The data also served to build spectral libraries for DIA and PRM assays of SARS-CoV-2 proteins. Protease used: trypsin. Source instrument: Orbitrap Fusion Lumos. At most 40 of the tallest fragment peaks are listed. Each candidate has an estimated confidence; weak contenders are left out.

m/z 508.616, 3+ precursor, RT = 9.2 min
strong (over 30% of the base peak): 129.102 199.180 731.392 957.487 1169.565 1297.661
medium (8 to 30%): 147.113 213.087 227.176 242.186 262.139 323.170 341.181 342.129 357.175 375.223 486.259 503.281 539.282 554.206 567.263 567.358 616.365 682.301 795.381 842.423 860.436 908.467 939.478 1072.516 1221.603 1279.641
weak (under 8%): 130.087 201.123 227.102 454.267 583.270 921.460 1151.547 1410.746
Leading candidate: IIKPDPEDLQLDK
Estimated probability: 0.99
Molecular formula: C68H114N16O23; Theoretical neutral mass: 1522.8243 Da; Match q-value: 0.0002; Residues the ladder does not order: none
Explained peaks: y1-H2O = 129.102, y1-NH3 = 130.087, y1 = 147.113, a2 = 199.180, internal PD = 213.087, internal PE = 227.102, b2 = 227.176, internal IK = 242.186, y2 = 262.139, internal KPD = 341.181, internal DPE = 342.129, internal DLQ = 357.175, y3 = 375.223, internal IKPD = 454.267, y4-NH3 = 486.259, y4 = 503.281, internal PDPED = 554.206, internal PEDLQ = 583.270, y5 = 616.365, y6 = 731.392, y7-H2O = 842.423, y7 = 860.436, b8 = 908.467, y8-H2O = 939.478, y8 = 957.487, y9 = 1072.516, y10-H2O = 1151.547, y10 = 1169.565, y11-H2O = 1279.641, y11 = 1297.661, y12 = 1410.746